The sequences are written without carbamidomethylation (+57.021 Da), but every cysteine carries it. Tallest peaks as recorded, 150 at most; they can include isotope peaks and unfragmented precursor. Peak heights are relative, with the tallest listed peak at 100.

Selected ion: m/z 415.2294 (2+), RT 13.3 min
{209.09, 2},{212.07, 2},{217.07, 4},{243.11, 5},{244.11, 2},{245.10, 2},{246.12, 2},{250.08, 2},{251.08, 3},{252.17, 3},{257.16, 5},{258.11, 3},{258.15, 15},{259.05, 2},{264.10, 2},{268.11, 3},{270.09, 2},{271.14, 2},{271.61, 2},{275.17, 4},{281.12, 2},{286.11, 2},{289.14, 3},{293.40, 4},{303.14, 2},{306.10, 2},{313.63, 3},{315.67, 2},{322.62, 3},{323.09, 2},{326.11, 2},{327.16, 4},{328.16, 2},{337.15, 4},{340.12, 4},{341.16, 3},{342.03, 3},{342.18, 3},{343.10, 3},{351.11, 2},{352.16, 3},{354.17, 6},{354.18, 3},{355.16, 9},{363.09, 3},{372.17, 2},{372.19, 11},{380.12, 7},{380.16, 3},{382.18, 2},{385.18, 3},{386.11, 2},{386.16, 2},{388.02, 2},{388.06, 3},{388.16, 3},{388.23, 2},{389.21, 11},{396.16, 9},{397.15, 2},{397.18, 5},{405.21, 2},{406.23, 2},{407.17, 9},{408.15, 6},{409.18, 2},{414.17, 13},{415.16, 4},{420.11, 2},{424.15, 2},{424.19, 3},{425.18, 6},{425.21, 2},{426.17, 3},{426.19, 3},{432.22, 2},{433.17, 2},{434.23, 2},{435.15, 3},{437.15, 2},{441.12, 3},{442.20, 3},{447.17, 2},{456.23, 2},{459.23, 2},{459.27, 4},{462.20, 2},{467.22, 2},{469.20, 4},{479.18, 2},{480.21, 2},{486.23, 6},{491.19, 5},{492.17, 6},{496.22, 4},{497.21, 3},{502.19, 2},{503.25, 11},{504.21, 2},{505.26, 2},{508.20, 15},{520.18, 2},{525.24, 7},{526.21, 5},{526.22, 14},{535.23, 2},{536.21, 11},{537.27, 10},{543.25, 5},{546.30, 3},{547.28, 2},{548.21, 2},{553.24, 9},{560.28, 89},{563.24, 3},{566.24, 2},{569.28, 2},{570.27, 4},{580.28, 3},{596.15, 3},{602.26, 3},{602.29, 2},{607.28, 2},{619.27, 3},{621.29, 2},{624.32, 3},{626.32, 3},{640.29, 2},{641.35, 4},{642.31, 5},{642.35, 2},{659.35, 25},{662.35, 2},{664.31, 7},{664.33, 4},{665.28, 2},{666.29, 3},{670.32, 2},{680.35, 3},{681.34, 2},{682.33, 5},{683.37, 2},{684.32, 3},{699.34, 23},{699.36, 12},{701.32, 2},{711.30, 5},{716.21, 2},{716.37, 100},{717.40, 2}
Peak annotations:
mz,ion
275.17,y2
389.21,y3
503.25,y4
560.28,y5
659.35,y6
716.37,y7
258.15,y2-NH3
372.19,y3-NH3
486.23,y4-NH3
543.25,y5-NH3
642.31,y6-NH3
699.34,y7-NH3
252.17,b3-H2O
406.23,p-H2O++
243.11,int NQ
271.14,int VGN
286.11,int GNN
328.16,int GVGN
385.18,int VGNN
414.17,int GNNQ
Proposed peptides:
- IGVGNNQK - almost certain, 99%
Modified residues: none | Calculated monoisotopic mass: 828.4454 Da | Precursor error: -1.3 ppm | Share of listed intensity explained: 43% | Backbone bonds with an ion: 6 of 7 | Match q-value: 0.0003 | Source protein: YceI-like domain protein (CCNA_02203, A0A0H3C990) | Residues: 145-152 | Taxon: Caulobacter vibrioides | Residues whose order the peaks leave open: Q7-K8

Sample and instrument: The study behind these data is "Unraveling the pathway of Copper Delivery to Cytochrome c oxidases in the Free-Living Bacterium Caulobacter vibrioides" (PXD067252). In terms of species, the sample is from Caulobacter vibrioides NA1000. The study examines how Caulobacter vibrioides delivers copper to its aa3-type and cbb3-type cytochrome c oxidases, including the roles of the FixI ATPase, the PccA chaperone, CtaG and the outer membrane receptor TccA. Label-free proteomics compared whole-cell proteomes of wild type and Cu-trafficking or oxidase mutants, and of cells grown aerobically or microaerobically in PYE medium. Sample conditions: strain: NA1000; material: whole cells. Cleavage enzyme: trypsin. The data come from timsTOF Pro.